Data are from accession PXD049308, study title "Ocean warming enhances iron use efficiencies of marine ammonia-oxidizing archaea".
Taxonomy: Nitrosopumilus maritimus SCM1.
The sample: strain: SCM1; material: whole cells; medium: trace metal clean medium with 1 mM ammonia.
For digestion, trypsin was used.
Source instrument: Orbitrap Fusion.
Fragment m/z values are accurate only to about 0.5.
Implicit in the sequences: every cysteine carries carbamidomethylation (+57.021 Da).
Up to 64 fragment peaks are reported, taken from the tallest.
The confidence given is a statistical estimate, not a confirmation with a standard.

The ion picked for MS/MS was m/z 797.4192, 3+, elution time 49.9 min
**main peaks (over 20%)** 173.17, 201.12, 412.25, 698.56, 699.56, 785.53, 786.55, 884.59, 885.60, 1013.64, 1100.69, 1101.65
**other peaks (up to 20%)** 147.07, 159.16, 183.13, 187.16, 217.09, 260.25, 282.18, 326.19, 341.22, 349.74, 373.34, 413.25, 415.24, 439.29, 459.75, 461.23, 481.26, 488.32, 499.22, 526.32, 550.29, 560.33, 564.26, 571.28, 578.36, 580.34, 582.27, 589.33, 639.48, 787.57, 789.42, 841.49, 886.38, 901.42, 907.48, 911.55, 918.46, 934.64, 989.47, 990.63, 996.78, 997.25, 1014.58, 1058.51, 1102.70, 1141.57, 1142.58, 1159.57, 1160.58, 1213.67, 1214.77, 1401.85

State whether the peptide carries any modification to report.
None to report.

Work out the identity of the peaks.
147.07 y1
260.25 y2
373.34 y3
187.16 y3(2+)
488.32 y4
698.56 y6
349.74 y6(2+)
785.53 y7
884.59 y8
1013.64 y9
1100.69 y10
1213.67 y11
1401.85 y13
907.48 y17(2+)
201.12 b2
415.24 b4
578.36 b5
789.42 b7
918.46 b8
459.75 b8(2+)
989.47 b9
589.33 b11(2+)
183.13 b2-H2O
282.18 b3-H2O
560.33 b5-H2O
901.42 b8-NH3
1058.51 b10-H2O
1159.57 b11-H2O
1160.58 b11-NH3
580.34 b11-H2O(2+)
173.17 a2
550.29 a5
699.56 y6 iso1
786.55 y7 iso1
885.60 y8 iso1
990.63 b9 iso1
1014.58 y9 iso1
1101.65 y10 iso1
1214.77 y11 iso1

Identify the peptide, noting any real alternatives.
LSVDYPNEASTISEVSPLDLLK (99%)

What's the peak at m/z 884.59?
The annotation at m/z 884.59 is y8, which stands for the last 8 residues (VSPLDLLK), charge 1+.